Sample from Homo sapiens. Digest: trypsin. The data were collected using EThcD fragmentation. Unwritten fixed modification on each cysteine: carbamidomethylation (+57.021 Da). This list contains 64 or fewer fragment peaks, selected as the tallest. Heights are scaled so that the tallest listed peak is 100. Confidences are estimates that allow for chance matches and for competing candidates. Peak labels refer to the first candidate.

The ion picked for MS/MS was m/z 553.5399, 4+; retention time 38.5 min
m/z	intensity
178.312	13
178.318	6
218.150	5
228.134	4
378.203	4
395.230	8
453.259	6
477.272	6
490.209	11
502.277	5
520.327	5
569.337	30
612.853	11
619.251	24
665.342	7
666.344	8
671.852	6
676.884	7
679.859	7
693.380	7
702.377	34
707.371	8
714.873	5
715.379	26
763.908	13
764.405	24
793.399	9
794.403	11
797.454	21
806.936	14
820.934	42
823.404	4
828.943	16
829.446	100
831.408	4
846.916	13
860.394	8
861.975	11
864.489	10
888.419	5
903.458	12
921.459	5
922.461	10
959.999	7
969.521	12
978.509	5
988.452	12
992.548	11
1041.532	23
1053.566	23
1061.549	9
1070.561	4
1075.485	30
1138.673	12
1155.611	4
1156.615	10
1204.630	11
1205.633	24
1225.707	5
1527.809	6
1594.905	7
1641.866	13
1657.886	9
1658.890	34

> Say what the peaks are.
z9++ = 569.337; c9 = 1075.485; c5 = 619.251; c17++ = 1041.532; z13++ = 797.454; c14++ = 846.916; z16++ = 969.521; c15++ = 903.458; c8 = 988.452; z9+H = 1138.673; z10++ = 612.853; z14++ = 861.975; c4 = 490.209; c7 = 860.394; z11++ = 676.884; z13+H = 1594.905; c16++ = 959.999; z10+H = 1225.707; z4 = 520.327

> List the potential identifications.
CPSQEQIQSRPVQHLIYK
Probability correct: 0.99

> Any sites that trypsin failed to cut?
None were missed.

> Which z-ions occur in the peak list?
z4, z9, z10, z11, z13, z14 and z16.